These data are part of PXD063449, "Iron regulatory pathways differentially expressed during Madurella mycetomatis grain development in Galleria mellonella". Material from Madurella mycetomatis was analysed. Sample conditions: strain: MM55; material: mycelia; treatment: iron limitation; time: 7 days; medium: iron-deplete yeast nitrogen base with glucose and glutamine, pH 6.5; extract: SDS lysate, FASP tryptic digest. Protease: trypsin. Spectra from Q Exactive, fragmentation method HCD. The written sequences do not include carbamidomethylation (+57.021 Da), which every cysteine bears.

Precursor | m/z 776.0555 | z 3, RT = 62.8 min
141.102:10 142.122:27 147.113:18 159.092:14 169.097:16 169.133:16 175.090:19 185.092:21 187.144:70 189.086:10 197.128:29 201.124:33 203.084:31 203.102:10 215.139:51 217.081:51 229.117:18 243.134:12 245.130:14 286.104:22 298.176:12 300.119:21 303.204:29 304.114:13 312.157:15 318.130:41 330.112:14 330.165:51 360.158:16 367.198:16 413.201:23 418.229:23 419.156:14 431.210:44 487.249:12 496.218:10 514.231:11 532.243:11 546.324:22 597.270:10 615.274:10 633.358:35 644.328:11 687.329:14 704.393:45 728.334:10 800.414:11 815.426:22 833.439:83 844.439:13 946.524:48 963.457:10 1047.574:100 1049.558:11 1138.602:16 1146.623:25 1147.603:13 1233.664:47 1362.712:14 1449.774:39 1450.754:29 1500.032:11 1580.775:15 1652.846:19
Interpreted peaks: y_1+ +K = 147.11, y_3+ +GV = 303.20, y_4+ +D = 418.23, y_5+ +K = 546.32, y_6+ +S = 633.36, y_7+ +A = 704.39, y_8+ +E = 833.44, y_9+ +I = 946.52, y_10+ +T = 1047.57, y_11+ +V = 1146.62, y_12+ +S = 1233.66, y_13+ +E = 1362.71, y_15+ +MS = 1580.78, b_2+ +IT = 215.14, b_4+ +TD = 431.21, y_8-H2O+ = 815.43, b_2-H2O+ = 197.13, b_3-H2O+ = 298.18, b_4-H2O+ = 413.20, a_2+ = 187.14, internal MA-CO = 175.09, internal TT-H2O = 185.09, internal TD-CO = 189.09, internal VT = 201.12, internal MA = 203.08, internal TT = 203.10, internal TD = 217.08, internal DL = 229.12, internal IE = 243.13, internal LM = 245.13, internal SES-H2O = 286.10, internal TTD-H2O = 300.12, internal SES = 304.11, internal TDL-H2O = 312.16, internal TTD = 318.13, internal TDL = 330.17, internal DLM = 360.16, internal AMSE = 419.16
Possible sequences: {"ITTDLMAMSESVTIEASKDGVK": "firm"}
Elemental formula: C97H168N24O37S2 | Matched intensity: 75% | Bonds covered: 15 of 21 | Measured neutral mass: 2325.145 Da | Order not shown by the fragments: I1-T2, T3-D4, L5-A7, M8-S9, G20-V21